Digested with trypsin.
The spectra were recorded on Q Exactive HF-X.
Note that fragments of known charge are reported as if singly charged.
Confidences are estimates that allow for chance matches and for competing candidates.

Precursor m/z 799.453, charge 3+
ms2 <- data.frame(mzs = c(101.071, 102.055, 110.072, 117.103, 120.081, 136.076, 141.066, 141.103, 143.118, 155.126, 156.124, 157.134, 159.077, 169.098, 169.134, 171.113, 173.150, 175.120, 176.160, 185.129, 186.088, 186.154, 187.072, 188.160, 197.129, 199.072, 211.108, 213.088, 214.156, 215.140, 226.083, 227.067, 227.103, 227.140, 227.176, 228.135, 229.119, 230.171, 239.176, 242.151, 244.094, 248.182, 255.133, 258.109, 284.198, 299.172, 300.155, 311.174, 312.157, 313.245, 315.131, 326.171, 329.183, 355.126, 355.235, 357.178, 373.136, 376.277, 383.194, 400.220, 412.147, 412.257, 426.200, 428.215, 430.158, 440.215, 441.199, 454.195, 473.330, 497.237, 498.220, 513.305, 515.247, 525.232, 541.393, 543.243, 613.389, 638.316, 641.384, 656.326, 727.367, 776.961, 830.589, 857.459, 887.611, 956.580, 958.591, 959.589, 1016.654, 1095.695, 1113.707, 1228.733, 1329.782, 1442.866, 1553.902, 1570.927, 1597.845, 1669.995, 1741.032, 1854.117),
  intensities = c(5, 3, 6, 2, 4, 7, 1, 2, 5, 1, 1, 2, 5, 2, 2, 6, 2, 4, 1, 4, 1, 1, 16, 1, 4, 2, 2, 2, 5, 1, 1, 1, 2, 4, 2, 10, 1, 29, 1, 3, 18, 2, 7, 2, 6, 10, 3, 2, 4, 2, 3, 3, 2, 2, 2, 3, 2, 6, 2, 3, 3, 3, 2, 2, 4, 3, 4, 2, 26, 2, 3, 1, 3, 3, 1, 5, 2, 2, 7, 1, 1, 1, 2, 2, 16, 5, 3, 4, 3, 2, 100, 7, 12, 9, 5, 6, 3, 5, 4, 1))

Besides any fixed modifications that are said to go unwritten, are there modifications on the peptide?
Yes, the peptide carries a TMT 6/10/11-plex tag on K17 and a TMT 6/10/11-plex tag on K19.

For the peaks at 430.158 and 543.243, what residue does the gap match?
The spacing comes out at 113.085. That corresponds to leucine or isoleucine (L/I), residue mass 113.084.

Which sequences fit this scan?
- DAGEGLLAVQITDPEGK(tmt)PK(tmt)	very high, 99%

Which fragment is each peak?
101.071 (imm Q); 102.055 (imm E); 143.118 (internal GL-CO); 157.134 (internal LA-CO); 159.077 (a2); 171.113 (internal GL); 185.129 (internal LA); 187.072 (b2); 197.129 (internal IT-H2O); 213.088 (internal DP); 214.156 (internal QI-CO); 215.140 (internal IT); 226.083 (b3-H2O); 227.103 (internal PE); 227.176 (internal LL); 228.135 (internal VQ); 230.171 (tag ion); 242.151 (internal QI); 244.094 (b3); 258.109 (internal AGE); 284.198 (internal GLL); 299.172 (internal AVQ); 300.155 (internal EGL); 315.131 (internal AGEG); 355.126 (b4-H2O); 355.235 (internal GLLA); 357.178 (internal GEGL); 373.136 (b4); 376.277 (y1); 412.147 (b5-H2O); 412.257 (internal LAVQ); 430.158 (b5); 473.330 (y2); 515.247 (a6); 525.232 (b6-H2O); 543.243 (b6); 638.316 (b7-H2O); 641.384 (internal PEGK(tmt)); 656.326 (b7); 727.367 (b8); 776.961 (y10-H2O²⁺); 830.589 (y3); 887.611 (y4); 1016.654 (y5); 1095.695 (y6-H2O); 1113.707 (y6); 1228.733 (y7); 1329.782 (y8); 1442.866 (y9); 1553.902 (y10-NH3); 1570.927 (y10); 1669.995 (y11); 1741.032 (y12); 1854.117 (y13)

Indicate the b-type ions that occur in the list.
b2, b3, b4, b5, b6, b7 and b8.

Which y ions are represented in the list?
y1, y2, y3, y4, y5, y6, y7, y8, y9, y10, y11, y12 and y13.